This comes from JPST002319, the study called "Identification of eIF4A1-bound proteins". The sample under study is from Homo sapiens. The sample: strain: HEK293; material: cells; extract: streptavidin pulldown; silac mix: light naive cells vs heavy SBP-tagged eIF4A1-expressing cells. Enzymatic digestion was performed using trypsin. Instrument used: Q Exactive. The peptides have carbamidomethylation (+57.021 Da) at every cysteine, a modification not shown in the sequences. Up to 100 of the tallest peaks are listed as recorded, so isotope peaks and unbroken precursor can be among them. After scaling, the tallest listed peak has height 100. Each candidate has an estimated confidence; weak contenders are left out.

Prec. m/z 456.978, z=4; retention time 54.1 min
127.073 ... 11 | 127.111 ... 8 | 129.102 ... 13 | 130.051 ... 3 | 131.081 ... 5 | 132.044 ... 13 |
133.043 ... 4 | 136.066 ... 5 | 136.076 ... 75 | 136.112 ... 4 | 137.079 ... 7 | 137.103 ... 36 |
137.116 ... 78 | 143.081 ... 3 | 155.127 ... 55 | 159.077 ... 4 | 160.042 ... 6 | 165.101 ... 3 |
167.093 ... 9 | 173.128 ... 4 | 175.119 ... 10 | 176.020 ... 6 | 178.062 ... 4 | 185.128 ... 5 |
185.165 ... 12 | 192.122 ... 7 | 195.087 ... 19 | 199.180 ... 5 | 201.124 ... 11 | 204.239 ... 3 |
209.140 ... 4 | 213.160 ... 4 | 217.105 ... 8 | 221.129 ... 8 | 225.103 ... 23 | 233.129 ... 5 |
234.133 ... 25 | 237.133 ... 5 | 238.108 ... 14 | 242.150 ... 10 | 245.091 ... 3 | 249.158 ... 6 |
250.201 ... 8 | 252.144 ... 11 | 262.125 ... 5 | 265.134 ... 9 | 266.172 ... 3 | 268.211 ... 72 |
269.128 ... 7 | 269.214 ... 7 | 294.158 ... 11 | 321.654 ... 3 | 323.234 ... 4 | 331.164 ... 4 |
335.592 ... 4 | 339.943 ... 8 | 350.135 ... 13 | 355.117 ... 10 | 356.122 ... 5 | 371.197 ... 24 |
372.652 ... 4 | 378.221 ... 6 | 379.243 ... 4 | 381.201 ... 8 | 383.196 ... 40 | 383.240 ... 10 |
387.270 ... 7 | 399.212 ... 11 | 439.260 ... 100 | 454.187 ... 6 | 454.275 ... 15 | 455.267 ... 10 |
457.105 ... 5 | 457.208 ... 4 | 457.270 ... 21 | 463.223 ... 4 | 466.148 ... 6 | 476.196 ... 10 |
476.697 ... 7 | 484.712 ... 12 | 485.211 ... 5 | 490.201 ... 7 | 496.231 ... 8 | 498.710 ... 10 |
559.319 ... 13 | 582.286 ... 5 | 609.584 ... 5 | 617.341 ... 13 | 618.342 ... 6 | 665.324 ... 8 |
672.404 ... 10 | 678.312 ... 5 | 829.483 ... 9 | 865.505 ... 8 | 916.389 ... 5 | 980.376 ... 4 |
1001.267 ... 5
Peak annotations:
- 155.127: y1
- 268.211: y2
- 383.240: y3
- 192.122: y3(2+)
- 454.275: y4
- 617.341: y5
- 829.483: y7
- 252.144: b2
- 399.212: b3
- 321.654: b5(2+)
- 498.710: b8(2+)
- 137.116: y1-H2O
- 250.201: y2-H2O
- 234.133: b2-H2O
- 381.201: b3-H2O
- 496.231: b4-NH3
- 490.201: b8-NH3(2+)
- 294.158: internal GHV
- 350.135: internal YAD
- 355.117: internal CGH
- 454.187: internal CGHV
- 463.223: internal LYAD
- 133.043: imm(C(cam))
- 136.076: imm(Y)
- 137.079: imm(Y)+i
- 269.214: y2+i
- 356.122: internal CGH+i
- 618.342: y5+i
Likeliest peptide: DK[+8.0142]FNECGHVLYADIK[+8.0142]
Probability correct: 99%
Mods: a heavy SILAC label on K2 and a heavy SILAC label on K15 | Elemental formula: C68[13C]12H121N17[15N]4O25S | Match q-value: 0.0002 | Protein's organism: Homo sapiens | Observed mass: 1823.883 Da | Order not fixed by the main ion series: D1-K2, N4-E5, C6-H8, V9-L10